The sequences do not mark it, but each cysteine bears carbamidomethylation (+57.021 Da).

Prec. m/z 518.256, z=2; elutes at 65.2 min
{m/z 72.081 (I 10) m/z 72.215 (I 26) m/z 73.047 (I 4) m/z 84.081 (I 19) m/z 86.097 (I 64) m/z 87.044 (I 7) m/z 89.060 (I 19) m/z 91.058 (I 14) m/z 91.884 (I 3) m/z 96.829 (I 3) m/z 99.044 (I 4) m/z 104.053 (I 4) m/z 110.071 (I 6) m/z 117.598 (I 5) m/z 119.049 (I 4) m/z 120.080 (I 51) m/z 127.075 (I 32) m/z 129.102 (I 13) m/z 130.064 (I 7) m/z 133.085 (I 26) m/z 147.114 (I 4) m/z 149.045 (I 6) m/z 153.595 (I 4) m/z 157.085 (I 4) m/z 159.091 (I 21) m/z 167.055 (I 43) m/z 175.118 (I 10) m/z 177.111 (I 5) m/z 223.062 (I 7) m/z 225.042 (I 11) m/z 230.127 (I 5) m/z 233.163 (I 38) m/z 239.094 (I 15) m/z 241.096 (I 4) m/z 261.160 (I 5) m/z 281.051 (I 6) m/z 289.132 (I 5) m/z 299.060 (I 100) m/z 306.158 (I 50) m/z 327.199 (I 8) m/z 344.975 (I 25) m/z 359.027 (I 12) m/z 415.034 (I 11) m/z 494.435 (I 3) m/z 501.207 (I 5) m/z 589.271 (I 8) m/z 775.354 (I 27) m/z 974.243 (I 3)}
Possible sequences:
#1 FIWAPDMR (fairly confident)
Modifications: none
Elemental formula: C49H70N12O11S
Backbone bonds with an ion: 4 of 7
Protein match: 7-carboxy-7-deazaguanine synthase (queE, A0A0K2G6P4)
Taxon: Nitrospira moscoviensis
Precursor neutral mass: 1034.497 Da
Marked peaks: 86.097 is Imm-L/I, 104.053 is Imm-M, 120.080 is Imm-F, 159.091 is Imm-W, 175.118 is y1, 233.163 is a2, 261.160 is b2, 289.132 is y2-NH3, 306.158 is y2, 501.207 is y4-NH3, 589.271 is y5, 775.354 is y6

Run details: The sample is from Nitrospira moscoviensis. Deep discovery proteomics of the nitrite-oxidizing bacterium Nitrospira moscoviensis grown on nitrite in a membrane bioreactor, to confirm expression of a genome-scale metabolic model. A soluble/whole-cell protein digest was split into 8 high pH reversed-phase fractions, and a membrane protein fraction was digested with five protease schemes; each was injected in duplicate. Conditions of this sample: run type: fraction series; strain: M-1; genome: NZ_CP011801.1; material: cells; medium: NOB mineral salts medium with nitrite; setting: membrane bioreactor, steady state; extract: soluble protein fraction, high pH reversed-phase fractionated; fraction: high pH fraction 7. Proteins were subjected to digestion with trypsin. Measurements were performed with Q Exactive as the instrument.